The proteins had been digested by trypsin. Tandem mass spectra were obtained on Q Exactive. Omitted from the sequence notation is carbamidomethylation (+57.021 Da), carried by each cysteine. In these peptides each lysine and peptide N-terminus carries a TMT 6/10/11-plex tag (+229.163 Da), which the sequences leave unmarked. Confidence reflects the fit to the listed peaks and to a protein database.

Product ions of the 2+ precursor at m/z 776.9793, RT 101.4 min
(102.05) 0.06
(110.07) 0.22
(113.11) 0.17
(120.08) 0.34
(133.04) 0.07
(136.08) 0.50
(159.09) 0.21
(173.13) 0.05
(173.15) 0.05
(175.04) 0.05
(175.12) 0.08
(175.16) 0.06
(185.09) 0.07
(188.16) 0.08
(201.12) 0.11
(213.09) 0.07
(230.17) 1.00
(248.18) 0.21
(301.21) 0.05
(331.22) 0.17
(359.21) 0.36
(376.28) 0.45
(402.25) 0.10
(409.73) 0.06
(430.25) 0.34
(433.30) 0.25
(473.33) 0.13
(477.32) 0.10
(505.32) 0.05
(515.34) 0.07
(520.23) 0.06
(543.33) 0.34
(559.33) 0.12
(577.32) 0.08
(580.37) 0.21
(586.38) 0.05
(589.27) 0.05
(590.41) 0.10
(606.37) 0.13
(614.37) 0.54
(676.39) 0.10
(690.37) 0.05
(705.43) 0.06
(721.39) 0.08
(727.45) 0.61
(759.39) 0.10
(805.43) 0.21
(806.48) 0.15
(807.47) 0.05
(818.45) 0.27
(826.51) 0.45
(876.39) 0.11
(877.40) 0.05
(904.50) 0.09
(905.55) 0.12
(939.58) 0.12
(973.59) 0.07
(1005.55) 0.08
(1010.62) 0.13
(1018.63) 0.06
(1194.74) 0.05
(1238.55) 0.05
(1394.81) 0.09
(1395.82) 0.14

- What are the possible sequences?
  EALAIVFFGK
Match probability: 0.99

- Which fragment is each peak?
  102.05 = immonium E | 120.08 = immonium F | 230.17 = cleaved tag | 331.22 = a1 | 359.21 = b1 | 376.28 = y1 | 402.25 = a2 | 430.25 = b2 | 433.30 = y2 | 515.34 = a3 | 543.33 = b3 | 580.37 = y3 | 586.38 = a4 | 614.37 = b4 | 727.45 = b5 | 826.51 = b6 | 939.58 = y6 | 973.59 = b7 | 1010.62 = y7 | 1194.74 = y9

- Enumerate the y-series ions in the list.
  y1, y2, y3, y6, y7 and y9.

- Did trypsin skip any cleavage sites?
  None present.

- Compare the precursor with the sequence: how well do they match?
  We calculate m/z 776.9788, so the error is +0.6 ppm.